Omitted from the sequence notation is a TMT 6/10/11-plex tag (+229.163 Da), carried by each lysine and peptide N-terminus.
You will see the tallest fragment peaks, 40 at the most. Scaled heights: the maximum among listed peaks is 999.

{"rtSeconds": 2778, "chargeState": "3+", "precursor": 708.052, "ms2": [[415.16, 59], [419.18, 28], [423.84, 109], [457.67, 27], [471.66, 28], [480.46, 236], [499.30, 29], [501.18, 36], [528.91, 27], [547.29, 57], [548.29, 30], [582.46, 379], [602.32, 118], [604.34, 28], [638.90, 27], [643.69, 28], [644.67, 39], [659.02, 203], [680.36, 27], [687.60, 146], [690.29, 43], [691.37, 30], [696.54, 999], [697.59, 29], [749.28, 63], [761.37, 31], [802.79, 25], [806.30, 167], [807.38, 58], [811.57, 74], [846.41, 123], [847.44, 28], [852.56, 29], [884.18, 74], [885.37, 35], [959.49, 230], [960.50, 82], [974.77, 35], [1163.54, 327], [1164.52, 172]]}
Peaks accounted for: 501.18 is y3; 749.28 is y5; 806.30 is y6; 1163.54 is y9; 582.46 is y9++; 638.90 is y10++; 547.29 is b3; 604.34 is b4; 846.41 is b6; 423.84 is b6++; 959.49 is b7; 480.46 is b7++; 528.91 is b8++; 659.02 is b10++; 687.60 is b11++; 811.57 is b13++; 602.32 is y4 or b9++; 807.38 is y6 isotope; 847.44 is b6 isotope; 960.50 is b7 isotope; 1164.52 is y9 isotope
Possible identities:
#1 AFVGNQLPFIGFTYYR (99%)
Molecular formula: C101[13C]4H149N22[15N]O24; Calculated mass: 2121.1250 Da; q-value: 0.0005; Protein match: Rho-associated protein kinase 2 (ROCK2, O75116); Location: 402-417; Residues the ladder does not order: A1-V3, N5-Q6, F9-I10, F12-T13, Y14-R16

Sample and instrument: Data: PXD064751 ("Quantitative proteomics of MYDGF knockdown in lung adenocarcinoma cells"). This one is from Homo sapiens. Digested with trypsin. Acquisition details: instrument Orbitrap Fusion Lumos, fragmentation CID. Fragment masses are of low resolution, good to about 0.5 m/z.